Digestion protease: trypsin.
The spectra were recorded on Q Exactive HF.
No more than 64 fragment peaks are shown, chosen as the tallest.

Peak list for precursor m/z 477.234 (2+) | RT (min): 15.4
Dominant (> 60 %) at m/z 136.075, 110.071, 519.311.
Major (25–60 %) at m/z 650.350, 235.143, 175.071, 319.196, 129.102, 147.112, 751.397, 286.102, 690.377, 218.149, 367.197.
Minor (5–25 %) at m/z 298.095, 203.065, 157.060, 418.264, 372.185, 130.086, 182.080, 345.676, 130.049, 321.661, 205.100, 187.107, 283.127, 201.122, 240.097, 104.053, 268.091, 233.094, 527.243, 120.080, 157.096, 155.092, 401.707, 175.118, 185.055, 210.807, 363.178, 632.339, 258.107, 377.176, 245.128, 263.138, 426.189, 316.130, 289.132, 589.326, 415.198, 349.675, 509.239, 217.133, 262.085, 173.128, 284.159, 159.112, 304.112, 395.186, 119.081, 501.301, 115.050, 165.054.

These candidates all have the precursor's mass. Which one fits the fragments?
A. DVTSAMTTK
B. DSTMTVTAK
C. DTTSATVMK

B, namely DSTMTVTAK.

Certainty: 0.99
Peak identities:
104.05 → immonium M
129.10 → y1-H2O
130.09 → y1-NH3
147.11 → y1
175.07 → a2
185.06 → b2-H2O
201.12 → y2-NH3
203.07 → b2
205.10 → internal-TM-CO
218.15 → y2
233.09 → internal-TM
286.10 → b3-H2O
304.11 → b3
319.20 → y3
367.20 → y7-H2O^2
418.26 → y4
501.30 → y5-H2O
519.31 → y5
632.34 → y6-H2O
650.35 → y6
751.40 → y7